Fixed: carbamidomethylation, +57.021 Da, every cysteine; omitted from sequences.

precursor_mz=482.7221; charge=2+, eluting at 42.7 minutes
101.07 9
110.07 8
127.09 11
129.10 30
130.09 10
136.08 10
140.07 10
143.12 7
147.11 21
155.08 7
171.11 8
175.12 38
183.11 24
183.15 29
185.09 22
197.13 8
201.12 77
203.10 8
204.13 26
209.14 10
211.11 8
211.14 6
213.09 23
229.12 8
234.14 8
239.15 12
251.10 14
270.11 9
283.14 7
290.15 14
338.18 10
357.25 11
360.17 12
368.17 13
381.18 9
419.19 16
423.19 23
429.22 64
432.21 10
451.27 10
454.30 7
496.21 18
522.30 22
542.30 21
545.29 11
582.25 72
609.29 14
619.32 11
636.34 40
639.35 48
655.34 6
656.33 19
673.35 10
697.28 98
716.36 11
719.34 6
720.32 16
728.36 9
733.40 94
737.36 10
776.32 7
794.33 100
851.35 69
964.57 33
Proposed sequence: LGPDYEDR [99%]
Mods: none
Calculated mass: 963.4298 Da
Matched intensity: 32%
Protein: Vitellinogen open beta-sheet domain-containing protein (g.21242, A0A1B6GA61)
Position in protein: 187-194
Residues whose order the peaks leave open: none
Peaks accounted for: Imm-Y = 136.08, a2 = 143.12, b2 = 171.11, y1 = 175.12, int(GPD) = 270.11, y2 = 290.15, y3 = 419.19, y4 = 582.25, y5 = 697.28, y6-H2O = 776.32, y6 = 794.33, y7 = 851.35

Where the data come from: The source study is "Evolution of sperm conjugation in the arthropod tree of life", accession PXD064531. Sample details: organism: Cuerna striata; material: spermatostyles (pooled from several males); extract: SDS-PAGE gel slice, in-gel tryptic digest; fraction: gel slice 2. Proteolysis was carried out with trypsin. The mass spectrometer was Orbitrap Fusion Lumos.